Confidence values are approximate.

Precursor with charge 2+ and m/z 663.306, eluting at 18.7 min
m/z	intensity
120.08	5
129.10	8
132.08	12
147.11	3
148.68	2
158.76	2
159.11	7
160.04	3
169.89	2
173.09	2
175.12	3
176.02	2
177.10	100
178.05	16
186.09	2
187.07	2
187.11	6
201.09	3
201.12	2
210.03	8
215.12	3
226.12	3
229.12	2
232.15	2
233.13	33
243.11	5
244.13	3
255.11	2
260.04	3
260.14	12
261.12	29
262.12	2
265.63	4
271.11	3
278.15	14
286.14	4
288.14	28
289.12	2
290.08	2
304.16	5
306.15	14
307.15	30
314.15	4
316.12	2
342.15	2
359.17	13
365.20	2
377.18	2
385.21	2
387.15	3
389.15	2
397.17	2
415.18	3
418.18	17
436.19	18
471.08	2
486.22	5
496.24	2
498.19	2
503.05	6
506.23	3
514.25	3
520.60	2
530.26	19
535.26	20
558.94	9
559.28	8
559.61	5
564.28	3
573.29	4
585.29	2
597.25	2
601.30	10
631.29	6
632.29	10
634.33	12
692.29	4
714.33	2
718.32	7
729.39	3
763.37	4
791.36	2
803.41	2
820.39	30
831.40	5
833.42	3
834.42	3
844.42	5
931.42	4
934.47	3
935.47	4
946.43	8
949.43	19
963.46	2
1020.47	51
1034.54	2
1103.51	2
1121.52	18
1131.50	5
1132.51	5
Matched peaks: 177.10 a(1); 1020.47 y(9); 307.15 y(2); 820.39 y(7); 288.14 b(2)-H2O; 535.26 y(4); 949.43 y(8); 1121.52 y(10); 436.19 y(3); 418.18 y(3)-H2O; 278.15 a(2); 306.15 b(2); 359.17 b(3)-H2O; 634.33 y(5); 129.10 y(1)-H2O; 120.08 immonium F; 931.42 y(8)-H2O; 763.37 y(6); 692.29 b(6); 286.14 internal-GEV; 147.11 y(1); 387.15 internal-AEGE; 415.18 internal-EGEV; 506.23 b(4); 201.09 internal-AE; 1103.51 y(10)-H2O; 316.12 internal-EGE; 173.09 internal-TA; 201.12 internal-EV-CO; 377.18 b(3); 229.12 internal-EV; 290.08 internal-EC(+57.02); 187.07 internal-EG; 385.21 internal-GEVV; 389.15 internal-VEC(+57.02); 791.36 b(7)
Possible peptides:
1) (+57.02)-FTAEGEVVEC(+57.02)K, probability 80%
2) other, probability 20%

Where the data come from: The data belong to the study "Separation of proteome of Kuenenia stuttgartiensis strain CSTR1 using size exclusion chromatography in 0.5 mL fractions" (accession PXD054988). Species: Candidatus Kuenenia stuttgartensis. Conditions of this sample: run type: fraction series; strain: CSTR1; material: cell extract; extract: size exclusion fraction F18 (0.5 mL); fraction: F18. Digestion: trypsin. Setup: Orbitrap Fusion, HCD.